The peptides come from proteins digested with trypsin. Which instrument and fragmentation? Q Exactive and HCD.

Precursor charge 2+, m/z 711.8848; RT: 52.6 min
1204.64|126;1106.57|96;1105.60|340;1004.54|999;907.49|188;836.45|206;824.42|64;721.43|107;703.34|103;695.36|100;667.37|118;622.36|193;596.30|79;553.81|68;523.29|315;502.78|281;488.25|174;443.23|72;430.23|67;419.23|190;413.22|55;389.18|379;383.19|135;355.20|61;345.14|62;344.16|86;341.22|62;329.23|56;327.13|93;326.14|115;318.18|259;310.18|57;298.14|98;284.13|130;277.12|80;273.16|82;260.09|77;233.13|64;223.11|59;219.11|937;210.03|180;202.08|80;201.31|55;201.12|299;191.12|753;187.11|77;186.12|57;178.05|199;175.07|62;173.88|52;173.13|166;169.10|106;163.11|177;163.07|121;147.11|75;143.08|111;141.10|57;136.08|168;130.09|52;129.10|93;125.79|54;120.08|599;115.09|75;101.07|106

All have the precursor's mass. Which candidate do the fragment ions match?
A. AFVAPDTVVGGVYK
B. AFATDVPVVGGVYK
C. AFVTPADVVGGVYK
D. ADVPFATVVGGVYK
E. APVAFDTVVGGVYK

C - AFVTPADVVGGVYK.

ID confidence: very high
Fragment matches:
1004.54,y10+
219.11,b2+
191.12,a2+
120.08,F immonium
1105.60,y11+
523.29,y5+
201.12,internal-VT
502.78,y10++
318.18,b3+
836.45,y8+
622.36,y6+
419.23,b4+
907.49,y9+
136.08,Y immonium
173.13,internal-VT-CO
383.19,internal-PADV
284.13,internal-PAD
1204.64,y12+
667.37,y13-H2O++
721.43,y7+
169.10,internal-PA
129.10,y1-H2O+
147.11,y1+
141.10,internal-PA-CO
310.18,y2+
130.09,y1-NH3+